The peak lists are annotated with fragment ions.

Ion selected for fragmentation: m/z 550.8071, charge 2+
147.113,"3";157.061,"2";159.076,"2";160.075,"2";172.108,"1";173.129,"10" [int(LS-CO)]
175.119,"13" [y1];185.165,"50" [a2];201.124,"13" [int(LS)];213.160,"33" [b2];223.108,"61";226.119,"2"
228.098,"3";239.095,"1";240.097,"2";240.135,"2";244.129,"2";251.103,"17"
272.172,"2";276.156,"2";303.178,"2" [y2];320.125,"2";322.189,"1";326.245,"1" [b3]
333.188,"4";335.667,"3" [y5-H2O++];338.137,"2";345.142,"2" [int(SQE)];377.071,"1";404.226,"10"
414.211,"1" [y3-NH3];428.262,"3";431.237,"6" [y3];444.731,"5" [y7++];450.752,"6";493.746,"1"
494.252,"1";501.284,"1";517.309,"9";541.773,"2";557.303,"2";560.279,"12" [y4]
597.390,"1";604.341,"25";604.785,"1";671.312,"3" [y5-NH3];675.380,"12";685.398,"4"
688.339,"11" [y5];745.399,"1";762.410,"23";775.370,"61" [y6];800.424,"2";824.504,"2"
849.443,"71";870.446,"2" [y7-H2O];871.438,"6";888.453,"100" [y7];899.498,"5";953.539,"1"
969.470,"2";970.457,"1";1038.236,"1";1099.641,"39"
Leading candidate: LVLSQEQQR
Estimated confidence: 0.99
Molecular formula: C46H81N15O16; Calculated monoisotopic mass: 1099.5986 Da; Mass error: +1.0 ppm; Intensity explained: 48%; Bond coverage: 7 of 8; Protein match: Nuclear RNA export factor 7 (Nxf7, Q80SZ6); Protein positions: 562-570; Neutral mass: 1099.600 Da

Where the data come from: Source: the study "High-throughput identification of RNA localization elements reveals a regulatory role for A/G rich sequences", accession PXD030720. The sample material stems from Mus musculus. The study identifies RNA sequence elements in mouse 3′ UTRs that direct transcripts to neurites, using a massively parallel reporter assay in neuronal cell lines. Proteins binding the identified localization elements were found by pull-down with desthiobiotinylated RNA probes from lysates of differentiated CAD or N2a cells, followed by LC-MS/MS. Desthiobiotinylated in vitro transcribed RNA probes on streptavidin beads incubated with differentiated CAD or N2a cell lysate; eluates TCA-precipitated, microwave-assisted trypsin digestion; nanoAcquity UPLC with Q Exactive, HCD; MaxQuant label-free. Conditions of this sample: material: RNA pull-down eluate from differentiated neuronal cell lysate; extract: desthiobiotinylated RNA affinity purification. Digested with trypsin. The spectra were recorded on Q Exactive HF. Charge deconvolution was applied to those fragments whose charge was readable.